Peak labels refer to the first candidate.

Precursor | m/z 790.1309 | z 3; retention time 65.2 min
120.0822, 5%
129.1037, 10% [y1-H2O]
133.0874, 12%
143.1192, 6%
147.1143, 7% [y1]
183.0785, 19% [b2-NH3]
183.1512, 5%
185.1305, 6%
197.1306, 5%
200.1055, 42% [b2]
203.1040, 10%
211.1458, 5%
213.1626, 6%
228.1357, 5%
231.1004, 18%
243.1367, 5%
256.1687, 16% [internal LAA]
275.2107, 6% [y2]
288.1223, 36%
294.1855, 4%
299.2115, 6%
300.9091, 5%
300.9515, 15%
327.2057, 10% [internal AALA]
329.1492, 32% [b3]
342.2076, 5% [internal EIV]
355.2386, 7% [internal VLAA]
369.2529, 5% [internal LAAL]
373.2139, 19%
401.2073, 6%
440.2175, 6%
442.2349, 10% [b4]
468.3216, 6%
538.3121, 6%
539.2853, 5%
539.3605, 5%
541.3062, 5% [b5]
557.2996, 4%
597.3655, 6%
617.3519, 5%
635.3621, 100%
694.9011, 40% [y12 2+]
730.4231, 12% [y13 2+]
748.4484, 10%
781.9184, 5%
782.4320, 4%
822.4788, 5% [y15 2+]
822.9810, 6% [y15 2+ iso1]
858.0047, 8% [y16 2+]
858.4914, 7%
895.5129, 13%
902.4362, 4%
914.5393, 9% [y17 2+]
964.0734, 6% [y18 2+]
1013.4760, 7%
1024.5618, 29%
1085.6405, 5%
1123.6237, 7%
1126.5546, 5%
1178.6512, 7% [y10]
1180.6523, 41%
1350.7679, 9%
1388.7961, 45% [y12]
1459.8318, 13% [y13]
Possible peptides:
* AQEIVLAALAPLGQDYLDIVKK - almost certain, 99%
Modifications: none
Matched intensity: 41%
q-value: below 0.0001
Protein: Oligopeptidase F (pepF, A0AB35FY78)
Species: Leuconostoc gelidum
Observed mass: 2367.371 Da
Residues whose order the peaks leave open: A1-Q2, A8-L9, P11-L12, G13-V20
Another precursor seems to contribute: TEGIGVEFIPPFFK (2+, m/z 790.93): b2 231.1004, b3 288.1223, y2 294.1855, b4 401.2073, y4 538.3121, b6 557.2996, y5 635.3621, y6 748.4484, y7 895.5129, y8 1024.5618, y9 1123.6237, y10 1180.6523, y12 1350.7679

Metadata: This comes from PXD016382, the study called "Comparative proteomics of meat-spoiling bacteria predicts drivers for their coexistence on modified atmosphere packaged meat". Sample details: material: bacterial cells; medium: meat simulation medium; time: exponential growth phase. Protease for the digest: trypsin. Instrument and fragmentation method: Q Exactive HF-X, HCD.